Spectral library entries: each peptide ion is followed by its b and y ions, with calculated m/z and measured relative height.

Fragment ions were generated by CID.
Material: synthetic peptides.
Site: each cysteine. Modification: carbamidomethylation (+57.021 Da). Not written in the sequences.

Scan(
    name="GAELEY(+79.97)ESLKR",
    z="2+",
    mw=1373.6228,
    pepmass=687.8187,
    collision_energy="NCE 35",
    Mz=np.array([559.27, 875.40, 1004.44, 503.33, 632.37, 623.79, 1117.53, 416.30, 659.31, 258.11, 303.21, 1072.42, 438.20, 371.19, 502.73, 872.31, 500.24, 743.26, 959.34, 1200.52, 600.76, 1246.57]),
    ab=np.array([9999, 8700, 6899, 3000, 3000, 2500, 2099, 1300, 1300, 1200, 1200, 1100, 800, 700, 700, 700, 600, 600, 400, 400, 100, 100]),
    label=["y(8)++", "y(6)", "y(7)", "y(4)", "y(5)", "y(9)++", "y(8)", "y(3)", "y(10)++", "b(3)", "y(2)", "b(9)", "y(6)++", "b(4)", "y(7)++", "b(7)", "b(5)", "b(6)", "b(8)", "b(10)", "b(10)++", "y(9)"]
)

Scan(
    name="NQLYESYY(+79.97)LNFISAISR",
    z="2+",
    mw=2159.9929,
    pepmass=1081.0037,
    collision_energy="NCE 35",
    Mz=np.array([1513.71, 533.30, 907.50, 1263.61, 1020.58, 646.39, 1515.62, 1628.70, 793.46, 1426.68, 1642.75, 1805.81, 356.19, 959.95, 1254.51, 648.30, 1899.86, 1141.42, 1368.55, 446.27, 519.26, 375.24, 898.39, 1918.90, 735.33, 903.41, 1023.98, 1786.77, 1715.74, 632.31, 821.88, 1986.89, 713.84, 757.36]),
    ab=np.array([9999, 9198, 6401, 6401, 5698, 4799, 4699, 3999, 3701, 3401, 3300, 3300, 2600, 2199, 2199, 2099, 1800, 1600, 1600, 1500, 1400, 1100, 1100, 900, 700, 700, 600, 500, 400, 300, 300, 200, 100, 100]),
    label=["y(12)", "y(5)", "y(8)", "y(10)", "y(9)", "y(6)", "b(11)", "b(12)", "y(7)", "y(11)", "y(13)", "y(14)", "b(3)", "y(15)++", "b(9)", "b(5)", "b(15)", "b(8)", "b(10)", "y(4)", "b(4)", "y(3)", "b(7)", "y(15)", "b(6)", "y(14)++", "y(16)++", "b(14)", "b(13)", "y(10)++", "y(13)++", "b(16)", "y(11)++", "y(12)++"]
)

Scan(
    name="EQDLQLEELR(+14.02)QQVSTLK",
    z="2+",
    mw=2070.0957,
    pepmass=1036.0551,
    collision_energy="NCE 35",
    Mz=np.array([849.99, 803.46, 907.50, 1623.83, 971.53, 1215.71, 1086.66, 1344.75, 448.28, 812.42, 973.58, 1268.65, 1457.83, 963.00, 1524.77, 793.45, 762.89, 547.34, 856.40, 1396.71, 1710.87, 985.45, 727.36, 729.42, 1811.91, 361.24, 675.40, 1098.53, 1585.89, 486.22, 614.28, 698.86, 906.46, 373.14, 1814.00, 1925.00, 672.88]),
    ab=np.array([9999, 2400, 2099, 2099, 1999, 1800, 1700, 1600, 1500, 1500, 1500, 1300, 1300, 1200, 1200, 1100, 900, 800, 800, 800, 800, 700, 600, 600, 500, 400, 400, 400, 400, 300, 300, 300, 300, 200, 200, 200, 100]),
    label=["y(14)++", "y(7)", "y(15)++", "b(13)", "y(16)++", "y(10)", "y(9)", "y(11)", "y(4)", "b(13)++", "y(8)", "b(10)", "y(12)", "b(16)++", "b(12)", "y(13)++", "b(12)++", "y(5)", "b(7)", "b(11)", "b(14)", "b(8)", "b(6)", "y(12)++", "b(15)", "y(3)", "y(6)", "b(9)", "y(13)", "b(4)", "b(5)", "b(11)++", "b(15)++", "b(3)", "y(15)", "b(16)", "y(11)++"]
)

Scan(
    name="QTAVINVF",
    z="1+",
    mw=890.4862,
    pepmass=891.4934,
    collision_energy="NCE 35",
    Mz=np.array([726.41, 513.30, 627.35, 400.22, 492.28, 591.35, 662.39]),
    ab=np.array([9999, 2195, 1950, 1219, 732, 732, 488]),
    label=["b(7)", "b(5)", "b(6)", "b(4)", "y(4)", "y(5)", "y(6)"]
)